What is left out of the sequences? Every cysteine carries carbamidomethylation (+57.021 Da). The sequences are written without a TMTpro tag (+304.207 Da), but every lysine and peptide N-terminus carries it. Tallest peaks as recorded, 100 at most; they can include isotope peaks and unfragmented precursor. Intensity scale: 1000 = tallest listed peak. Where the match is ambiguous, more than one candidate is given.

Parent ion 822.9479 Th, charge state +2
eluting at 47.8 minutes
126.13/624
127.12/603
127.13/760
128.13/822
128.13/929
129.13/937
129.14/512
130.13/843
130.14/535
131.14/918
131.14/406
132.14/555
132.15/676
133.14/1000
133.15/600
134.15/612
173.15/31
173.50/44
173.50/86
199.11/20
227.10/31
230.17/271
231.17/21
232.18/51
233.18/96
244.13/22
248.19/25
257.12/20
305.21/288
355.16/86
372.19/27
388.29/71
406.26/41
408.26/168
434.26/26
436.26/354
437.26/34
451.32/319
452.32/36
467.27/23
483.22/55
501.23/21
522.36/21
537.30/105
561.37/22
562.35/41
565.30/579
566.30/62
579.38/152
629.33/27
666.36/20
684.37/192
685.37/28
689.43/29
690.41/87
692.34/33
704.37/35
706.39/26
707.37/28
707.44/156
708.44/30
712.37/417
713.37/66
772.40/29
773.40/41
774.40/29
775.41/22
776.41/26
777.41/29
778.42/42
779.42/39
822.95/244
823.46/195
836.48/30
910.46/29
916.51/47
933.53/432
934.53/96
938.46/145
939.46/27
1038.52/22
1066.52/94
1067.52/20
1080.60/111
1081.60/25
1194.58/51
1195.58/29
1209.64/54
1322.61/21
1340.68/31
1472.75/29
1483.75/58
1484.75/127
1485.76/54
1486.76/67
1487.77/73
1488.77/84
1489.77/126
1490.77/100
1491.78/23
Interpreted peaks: tag reporter (126.13) | tag reporter (127.12) | tag reporter (127.13) | tag reporter (128.13) | tag reporter (128.13) | tag reporter (129.13) | tag reporter (129.14) | tag reporter (130.13) | tag reporter (130.14) | tag reporter (131.14) | tag reporter (131.14) | tag reporter (132.14) | tag reporter (132.15) | tag reporter (133.14) | tag reporter (133.15) | tag reporter (134.15) | internal-PE-28 (199.11) | internal-PE (227.10) | internal-QQ (257.12) | intact tag (305.21) | internal-PEQ (355.16) | a1 (408.26) | b1 (436.26) | b1 M+1 (437.26) | y1 (451.32) | y1 M+1 (452.32) | y5^2+ (467.27) | internal-PEQQ (483.22) | a2 (537.30) | y2-18 (561.37) | y2-17 (562.35) | b2 (565.30) | b2 M+1 (566.30) | y2 (579.38) | a3 (684.37) | a3 M+1 (685.37) | y3-18 (689.43) | y3-17 (690.41) | y3 (707.44) | y3 M+1 (708.44) | b3 (712.37) | b3 M+1 (713.37) | prec^2+ (822.95) | prec^2+ M+1 (823.46) | y4 (836.48) | a5 (910.46) | y5-17 (916.51) | y5 (933.53) | y5 M+1 (934.53) | b5 (938.46) | b5 M+1 (939.46) | a6 (1038.52) | b6 (1066.52) | b6 M+1 (1067.52) | y6 (1080.60) | y6 M+1 (1081.60) | b7 (1194.58) | b7 M+1 (1195.58) | y7 (1209.64)
ID: MEFPEQQK
Confidence in the match: 0.99
Formula: C61[13C]14H119N13[15N]4O21S | Calculated monoisotopic mass: 1643.8838 Da | Share of listed intensity explained: 89% | Backbone bonds with an ion: 7 of 7 | Source protein: Microtubule-associated protein 2 (Map2, P15146) | Location: 159-166 | Organism: Rattus norvegicus | Residues whose order the peaks leave open: none

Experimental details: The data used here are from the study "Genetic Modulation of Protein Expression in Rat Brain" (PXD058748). Organism: Rattus norvegicus. Conditions of this sample: material: whole brain. The sample was digested using trypsin. Fragmentation was carried out by HCD, with Orbitrap Fusion as the instrument.